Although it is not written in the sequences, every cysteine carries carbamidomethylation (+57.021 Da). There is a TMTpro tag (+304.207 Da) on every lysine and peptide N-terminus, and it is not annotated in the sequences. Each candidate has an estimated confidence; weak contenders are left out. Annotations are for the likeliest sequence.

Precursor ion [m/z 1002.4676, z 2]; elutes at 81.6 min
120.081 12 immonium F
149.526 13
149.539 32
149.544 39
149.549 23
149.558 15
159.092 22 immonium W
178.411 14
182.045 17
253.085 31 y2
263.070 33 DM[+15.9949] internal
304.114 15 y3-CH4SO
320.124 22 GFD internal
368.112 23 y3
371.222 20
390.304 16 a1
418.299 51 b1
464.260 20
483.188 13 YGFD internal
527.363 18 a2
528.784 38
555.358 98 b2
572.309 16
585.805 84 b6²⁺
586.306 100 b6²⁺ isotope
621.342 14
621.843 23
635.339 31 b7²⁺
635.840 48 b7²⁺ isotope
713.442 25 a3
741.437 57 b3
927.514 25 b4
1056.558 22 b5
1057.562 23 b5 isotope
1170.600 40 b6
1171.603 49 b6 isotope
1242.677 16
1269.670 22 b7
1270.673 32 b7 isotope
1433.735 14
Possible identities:
1. IHWWENVYGFDM[+15.9949]S (0.99)
Theoretical neutral mass: 2002.9208 Da | Precursor mass error: -0.1 ppm | Intensity explained: 74% | From protein: Protein arginine N-methyltransferase 1 (PRMT1, Q99873) | Location: 213-225 | Observed mass: 2002.921 Da | Termini: one end was not made by the enzyme | Order not shown by the fragments: Y8-F10, M12-S13

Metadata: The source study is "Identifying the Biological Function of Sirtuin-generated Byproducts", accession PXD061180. The sample derives from Homo sapiens. Recorded for this sample: strain: HCT116; material: cell lysate; extract: soluble fraction after 48-58 °C heat gradient; multiplexed treatments: water control, O-acetyl-ADP-ribose, ADP-ribose, nicotinamide, NAD, AMP (1 mM each). The protein sample was treated with trypsin for digestion. MS instrument: Orbitrap Fusion Lumos | fragmentation: HCD.